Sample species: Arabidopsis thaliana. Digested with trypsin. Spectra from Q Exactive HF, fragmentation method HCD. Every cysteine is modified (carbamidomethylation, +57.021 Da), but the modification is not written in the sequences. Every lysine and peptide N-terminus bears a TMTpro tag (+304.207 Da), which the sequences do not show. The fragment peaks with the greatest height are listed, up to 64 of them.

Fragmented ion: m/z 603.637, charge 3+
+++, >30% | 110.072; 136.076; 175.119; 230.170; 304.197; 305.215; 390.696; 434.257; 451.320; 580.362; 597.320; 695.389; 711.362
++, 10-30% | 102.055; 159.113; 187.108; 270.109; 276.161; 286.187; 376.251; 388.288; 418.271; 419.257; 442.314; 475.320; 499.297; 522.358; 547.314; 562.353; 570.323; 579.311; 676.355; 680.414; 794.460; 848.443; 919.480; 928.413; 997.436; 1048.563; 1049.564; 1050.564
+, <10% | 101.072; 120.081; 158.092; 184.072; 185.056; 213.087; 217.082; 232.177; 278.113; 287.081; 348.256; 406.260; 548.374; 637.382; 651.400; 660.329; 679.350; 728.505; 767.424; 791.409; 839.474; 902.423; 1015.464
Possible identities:
#1 EYNCGSVDEK: almost certain, 99%
Formula: C64[13C]14H123N15[15N]4O27S | Calculated mass: 1807.8908 Da | Neutral mass: 1807.889 Da | Stretches of unproven order: C4-G5
Ions assigned: Imm-E at 102.055, Imm-Y at 136.076, tag ion at 305.215, a1 at 406.260, b1 at 434.257, y1 at 451.320, y2-18 at 562.353, b2-18 at 579.311, y2 at 580.362, b2 at 597.320, y3 at 695.389, b3 at 711.362, y4 at 794.460, b5 at 928.413, b6-18 at 997.436